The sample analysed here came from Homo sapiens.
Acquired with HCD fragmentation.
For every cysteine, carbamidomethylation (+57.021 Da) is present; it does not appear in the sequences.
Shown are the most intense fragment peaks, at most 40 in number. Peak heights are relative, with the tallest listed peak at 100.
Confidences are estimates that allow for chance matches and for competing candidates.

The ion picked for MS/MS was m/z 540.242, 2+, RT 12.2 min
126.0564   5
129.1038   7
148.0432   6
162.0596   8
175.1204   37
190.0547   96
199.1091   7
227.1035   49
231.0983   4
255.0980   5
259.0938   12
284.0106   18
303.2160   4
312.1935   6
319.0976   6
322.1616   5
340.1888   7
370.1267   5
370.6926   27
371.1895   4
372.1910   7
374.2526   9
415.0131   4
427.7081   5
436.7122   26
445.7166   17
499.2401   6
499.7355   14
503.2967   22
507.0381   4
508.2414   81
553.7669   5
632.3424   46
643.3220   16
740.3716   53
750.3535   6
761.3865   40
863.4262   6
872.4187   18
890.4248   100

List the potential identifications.
(ac)-M(ox)EEEEAKR, probability 99%

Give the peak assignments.
| m/z | ion |
|---|---|
| 175.1204 | y1+ |
| 303.2160 | y2+ |
| 374.2526 | y3+ |
| 503.2967 | y4+ |
| 632.3424 | y5+ |
| 761.3865 | y6+ |
| 890.4248 | y7+ |
| 445.7166 | y7++ |
| 190.0547 | b1+ |
| 319.0976 | b2+ |
| 372.1910 | y6-H2O++ |
| 872.4187 | y7-H2O+ |
| 436.7122 | y7-H2O++ |
| 255.0980 | b2-CH4SO+ |
| 162.0596 | a1+ |
| 508.2414 | precursor-CH4SO++ |
| 231.0983 | int(EE-CO) |
| 259.0938 | int(EE) |

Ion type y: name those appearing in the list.
y1, y2, y3, y4, y5, y6 and y7.

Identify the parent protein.
Sodium/calcium exchanger 3 (SLC8A3, P57103), residues 644 to 651.

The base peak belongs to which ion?
The ion observed at m/z 890.4248 is y7+. It represents the last 7 residues (EEEEAKR), charge 1+.

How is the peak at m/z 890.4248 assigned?
The ion y7+ accounts for m/z 890.4248: the last 7 residues (EEEEAKR), charge 1+.